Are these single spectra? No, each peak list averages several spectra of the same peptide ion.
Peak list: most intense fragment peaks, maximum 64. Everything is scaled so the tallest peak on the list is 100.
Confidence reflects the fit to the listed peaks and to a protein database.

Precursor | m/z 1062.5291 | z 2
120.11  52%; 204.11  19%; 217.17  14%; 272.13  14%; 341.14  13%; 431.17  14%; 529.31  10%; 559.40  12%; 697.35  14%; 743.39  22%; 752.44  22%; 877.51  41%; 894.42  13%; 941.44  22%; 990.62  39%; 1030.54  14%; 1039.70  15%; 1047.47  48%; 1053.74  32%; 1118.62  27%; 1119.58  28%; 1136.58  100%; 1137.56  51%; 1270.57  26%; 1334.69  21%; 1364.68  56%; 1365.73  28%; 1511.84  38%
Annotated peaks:
m/z 752.44: y8
m/z 1039.70: y11
m/z 1136.58: y12
m/z 1364.68: y15
m/z 1511.84: y16
m/z 341.14: y3-H2O
m/z 1118.62: y12-H2O
m/z 1119.58: y12-NH3
m/z 743.39: b6-NH3
m/z 1053.74: prec-H2O(2+)
m/z 120.11: imm(F)
m/z 1137.56: y12+i
m/z 1365.73: y15+i
Interpretation: SYFNTFGGNPVSTAGGHAVLK [highly likely]
Mods: none | Calculated monoisotopic mass: 2123.0436 Da | Matched intensity: 60%

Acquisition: Species of origin: Zea mays. Acquired with HCD fragmentation. MS2 resolution: low (0.5 m/z tolerance).